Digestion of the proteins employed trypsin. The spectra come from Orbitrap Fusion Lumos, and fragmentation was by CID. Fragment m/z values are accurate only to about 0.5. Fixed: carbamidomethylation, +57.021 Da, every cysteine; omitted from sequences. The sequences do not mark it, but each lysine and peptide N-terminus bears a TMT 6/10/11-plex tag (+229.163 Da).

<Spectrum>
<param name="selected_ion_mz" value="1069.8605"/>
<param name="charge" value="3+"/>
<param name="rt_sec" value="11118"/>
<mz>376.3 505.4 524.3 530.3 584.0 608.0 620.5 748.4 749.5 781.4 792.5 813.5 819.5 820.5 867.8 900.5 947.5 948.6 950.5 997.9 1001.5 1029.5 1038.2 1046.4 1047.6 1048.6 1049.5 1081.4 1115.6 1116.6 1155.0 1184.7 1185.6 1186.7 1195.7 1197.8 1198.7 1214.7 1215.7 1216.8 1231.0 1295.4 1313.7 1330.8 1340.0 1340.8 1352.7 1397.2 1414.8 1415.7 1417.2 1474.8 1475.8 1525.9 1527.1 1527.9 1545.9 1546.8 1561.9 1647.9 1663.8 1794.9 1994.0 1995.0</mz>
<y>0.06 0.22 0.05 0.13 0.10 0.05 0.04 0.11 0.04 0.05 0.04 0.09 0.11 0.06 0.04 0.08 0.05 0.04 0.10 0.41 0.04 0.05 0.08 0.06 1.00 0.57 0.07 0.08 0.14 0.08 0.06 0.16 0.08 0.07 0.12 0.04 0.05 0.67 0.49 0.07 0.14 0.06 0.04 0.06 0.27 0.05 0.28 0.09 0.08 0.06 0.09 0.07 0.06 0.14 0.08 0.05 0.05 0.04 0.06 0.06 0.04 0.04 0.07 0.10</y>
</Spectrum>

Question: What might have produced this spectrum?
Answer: WNPWSTNVPYATFTEHPMAGADEK, secure, 99%

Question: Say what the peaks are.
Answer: 376.3 y1+ +K, 505.4 y2+ +E, 620.5 y3+ +D, 748.4 y5+ +GA, 819.5 y6+ +A, 950.5 y7+ +M, 1047.6 y8+ +P, 524.3 y8++, 1184.7 y9+ +H, 1313.7 y10+ +E, 1414.8 y11+ +T, 1561.9 y12+ +F, 781.4 y12++, 1994.0 y16+, 997.9 y16++, 1340.0 y22++, 530.3 b2+ +WN, 813.5 b4+ +PW, 900.5 b5+ +S, 1001.5 b6+ +T, 1115.6 b7+ +N, 1214.7 b8+ +V, 1474.8 b10+ +PY, 1545.9 b11+ +A, 1081.4 b16++, 1231.0 b19++ +PMA, 1029.5 y8-H2O+, 1038.2 y17-H2O++, 1330.8 y22-H2O++, 1527.9 b11-H2O+, 749.5 y5+ iso1, 820.5 y6+ iso1, 1048.6 y8+ iso1, 1116.6 b7+ iso1, 1185.6 y9+ iso1, 1215.7 b8+ iso1, 1415.7 y11+ iso1, 1475.8 b10+ iso1, 1546.8 b11+ iso1, 1995.0 y16+ iso1

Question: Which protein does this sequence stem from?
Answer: Tumor protein p63-regulated gene 1-like protein (TPRG1L, Q5T0D9), residues 179 to 202.